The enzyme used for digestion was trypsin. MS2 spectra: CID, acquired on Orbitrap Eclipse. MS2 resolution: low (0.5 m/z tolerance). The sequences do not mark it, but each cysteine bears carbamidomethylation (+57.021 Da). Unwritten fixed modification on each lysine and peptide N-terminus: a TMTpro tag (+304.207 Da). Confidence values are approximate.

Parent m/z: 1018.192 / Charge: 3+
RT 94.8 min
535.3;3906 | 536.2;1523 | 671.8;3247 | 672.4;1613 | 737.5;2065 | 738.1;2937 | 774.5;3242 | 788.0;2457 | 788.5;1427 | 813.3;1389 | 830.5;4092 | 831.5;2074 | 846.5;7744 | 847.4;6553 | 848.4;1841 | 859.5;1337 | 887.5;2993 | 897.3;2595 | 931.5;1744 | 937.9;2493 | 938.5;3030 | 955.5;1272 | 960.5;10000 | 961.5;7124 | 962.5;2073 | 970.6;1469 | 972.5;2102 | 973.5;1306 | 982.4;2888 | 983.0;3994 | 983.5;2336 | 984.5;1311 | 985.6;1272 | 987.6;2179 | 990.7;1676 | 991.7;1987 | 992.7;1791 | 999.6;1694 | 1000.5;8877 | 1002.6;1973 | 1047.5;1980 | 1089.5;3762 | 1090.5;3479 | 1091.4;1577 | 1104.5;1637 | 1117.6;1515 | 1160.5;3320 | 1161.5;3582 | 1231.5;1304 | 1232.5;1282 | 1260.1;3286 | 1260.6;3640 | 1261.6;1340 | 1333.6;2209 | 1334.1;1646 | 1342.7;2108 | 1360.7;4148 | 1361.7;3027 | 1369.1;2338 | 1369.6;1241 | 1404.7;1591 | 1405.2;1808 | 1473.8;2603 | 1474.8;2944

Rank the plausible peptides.
ALELVTADGSVLTCSAAENPDVFAAAR
Confidence in the match: near certain

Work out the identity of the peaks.
y5 535.3
y5 iso1 536.2
b13++ 788.0
b5 830.5
b5 iso1 831.5
y8 846.5
b6 931.5
b16-H2O++ 937.9
y9 960.5
y9 iso1 961.5
b17++ 983.0
b7 1002.6
b18++ 1047.5
y10 1089.5
b19++ 1104.5
b8 1117.6
y11 1160.5
y23++ 1161.5
y12 1231.5
b22++ 1260.1
b23++ 1333.6
b11-H2O 1342.7
b11 1360.7
b11 iso1 1361.7
b25++ 1404.7
b12 1473.8
b12 iso1 1474.8

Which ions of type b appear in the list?
b5, b6, b7, b8, b11, b12, b13, b17, b18, b19, b22, b23 and b25.

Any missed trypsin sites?
Count: 0.

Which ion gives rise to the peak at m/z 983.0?
You are looking at b17++ at m/z 983.0, which corresponds to the first 17 residues (ALELVTADGSVLTCSAA), charge 2+.